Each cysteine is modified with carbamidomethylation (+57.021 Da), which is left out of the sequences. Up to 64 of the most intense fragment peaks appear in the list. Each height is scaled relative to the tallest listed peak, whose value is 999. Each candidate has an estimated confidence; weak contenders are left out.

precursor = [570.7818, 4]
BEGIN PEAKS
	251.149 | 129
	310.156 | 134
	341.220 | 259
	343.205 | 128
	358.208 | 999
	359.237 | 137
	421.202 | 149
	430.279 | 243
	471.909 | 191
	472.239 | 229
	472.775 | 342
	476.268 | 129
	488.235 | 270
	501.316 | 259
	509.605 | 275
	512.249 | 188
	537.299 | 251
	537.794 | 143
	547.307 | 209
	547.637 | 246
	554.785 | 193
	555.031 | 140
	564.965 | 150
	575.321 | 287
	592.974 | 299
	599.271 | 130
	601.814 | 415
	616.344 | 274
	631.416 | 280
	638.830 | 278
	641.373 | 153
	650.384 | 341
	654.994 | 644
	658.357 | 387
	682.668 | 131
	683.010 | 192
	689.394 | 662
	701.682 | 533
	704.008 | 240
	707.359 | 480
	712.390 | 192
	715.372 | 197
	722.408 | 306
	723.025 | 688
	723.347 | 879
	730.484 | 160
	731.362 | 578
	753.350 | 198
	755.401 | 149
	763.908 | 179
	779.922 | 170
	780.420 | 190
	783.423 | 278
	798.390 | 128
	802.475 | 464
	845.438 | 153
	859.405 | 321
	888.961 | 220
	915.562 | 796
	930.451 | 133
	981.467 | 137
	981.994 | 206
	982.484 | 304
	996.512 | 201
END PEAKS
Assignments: 641.373 (y(7)) | 472.775 (y(9)^2) | 537.299 (y(10)^2) | 601.814 (y(11)^2) | 658.357 (y(12)^2) | 722.408 (y(13)^2) | 779.922 (y(14)^2) | 845.438 (y(15)^2) | 888.961 (y(16)^2) | 592.974 (y(16)^3) | 981.994 (y(18)^2) | 654.994 (y(18)^3) | 704.008 (y(19)^3) | 723.025 (y(20)^3) | 554.785 (prec-64^4) | 555.031 (prec-64^4 M+1) | 780.420 (y(14)^2 M+1)
Assignment: LGM(ox)GESMDKLEEFRPAGLAGR
Probability: 0.98
Mods: oxidation on M3
Formula: C96H158N28O32S2
Theoretical neutral mass: 2279.1038 Da
Error: -2.5 ppm
Backbone bonds with an ion: 12 of 20
Species: Myxococcus xanthus
Observed mass: 2279.098 Da
Specificity: one end was not made by the enzyme

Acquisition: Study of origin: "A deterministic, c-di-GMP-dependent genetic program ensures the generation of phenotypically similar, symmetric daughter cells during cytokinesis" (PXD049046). Sample species: Myxococcus xanthus. Sample conditions: material: cells; treatment: biotin 100 µM and cephalexin 35 µg/ml; time: 4 h; medium: 1% CTT liquid medium; extract: streptavidin enrichment of biotinylated proteins, on-bead tryptic digest. Proteolytic enzyme: trypsin. Spectra were acquired by HCD fragmentation; the instrument was Orbitrap Exploris 480.